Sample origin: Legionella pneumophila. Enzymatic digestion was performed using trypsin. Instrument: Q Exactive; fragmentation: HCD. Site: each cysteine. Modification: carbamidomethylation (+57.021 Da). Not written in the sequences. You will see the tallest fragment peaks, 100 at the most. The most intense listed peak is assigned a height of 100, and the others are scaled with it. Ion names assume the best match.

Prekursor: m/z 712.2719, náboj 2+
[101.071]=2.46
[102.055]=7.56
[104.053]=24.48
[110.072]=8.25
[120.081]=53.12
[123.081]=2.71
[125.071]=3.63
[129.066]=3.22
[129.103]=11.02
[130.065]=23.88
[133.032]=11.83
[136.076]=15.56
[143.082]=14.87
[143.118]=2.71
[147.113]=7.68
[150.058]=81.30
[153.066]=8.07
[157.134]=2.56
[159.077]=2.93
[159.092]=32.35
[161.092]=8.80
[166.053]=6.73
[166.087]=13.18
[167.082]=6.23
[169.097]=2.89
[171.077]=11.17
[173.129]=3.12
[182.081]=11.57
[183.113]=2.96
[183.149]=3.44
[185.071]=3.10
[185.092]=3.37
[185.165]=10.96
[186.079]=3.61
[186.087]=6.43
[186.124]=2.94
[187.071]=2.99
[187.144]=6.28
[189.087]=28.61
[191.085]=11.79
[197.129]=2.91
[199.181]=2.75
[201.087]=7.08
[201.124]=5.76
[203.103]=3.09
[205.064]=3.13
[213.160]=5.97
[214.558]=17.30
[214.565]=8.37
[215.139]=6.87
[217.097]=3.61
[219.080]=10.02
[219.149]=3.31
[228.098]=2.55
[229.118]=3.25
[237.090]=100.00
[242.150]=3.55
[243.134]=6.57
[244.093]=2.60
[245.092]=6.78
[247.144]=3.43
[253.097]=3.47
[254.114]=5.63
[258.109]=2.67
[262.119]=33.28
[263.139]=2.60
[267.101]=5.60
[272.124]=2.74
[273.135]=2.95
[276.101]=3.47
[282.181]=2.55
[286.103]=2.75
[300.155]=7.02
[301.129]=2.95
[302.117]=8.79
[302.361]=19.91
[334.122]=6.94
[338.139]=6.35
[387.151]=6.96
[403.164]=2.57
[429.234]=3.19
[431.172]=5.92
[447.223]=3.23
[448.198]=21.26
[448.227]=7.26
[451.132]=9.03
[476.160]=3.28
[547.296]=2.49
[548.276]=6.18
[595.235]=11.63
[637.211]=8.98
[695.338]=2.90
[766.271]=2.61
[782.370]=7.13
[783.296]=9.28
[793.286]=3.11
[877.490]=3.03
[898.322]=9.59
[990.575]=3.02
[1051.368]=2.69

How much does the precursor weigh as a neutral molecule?
1422.529 Da, obtained as 2 × (m/z − 1.00728).

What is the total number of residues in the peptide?
A total of 12 residues.

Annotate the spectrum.
y1 = 150.058, y2 = 237.090, y3 = 338.139, b2 = 262.119, b3 = 448.198, b4 = 595.235, b6 = 783.296, b7 = 898.322, y2-H2O = 219.080, b2-NH3 = 245.092, b3-NH3 = 431.172, b6-NH3 = 766.271, internal ST-CO = 161.092, internal ST-H2O = 171.077, internal TT-H2O = 185.092, internal ST = 189.087, internal TT = 203.103, internal M(+15.99)G = 205.064, internal NW-CO = 273.135, internal NW = 301.129, internal WM(+15.99) = 334.122, internal M(+15.99)GMD = 451.132, imm. M = 104.053, imm. F = 120.081, imm. W = 159.092

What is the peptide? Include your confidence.
FNWM(+15.99)GMDSTTSM 85% or FNWMGM(+15.99)DSTTSM 10%
These differ only in where the modification sits.

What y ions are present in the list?
y1, y2 and y3.

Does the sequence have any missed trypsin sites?
Missed cleavages: none.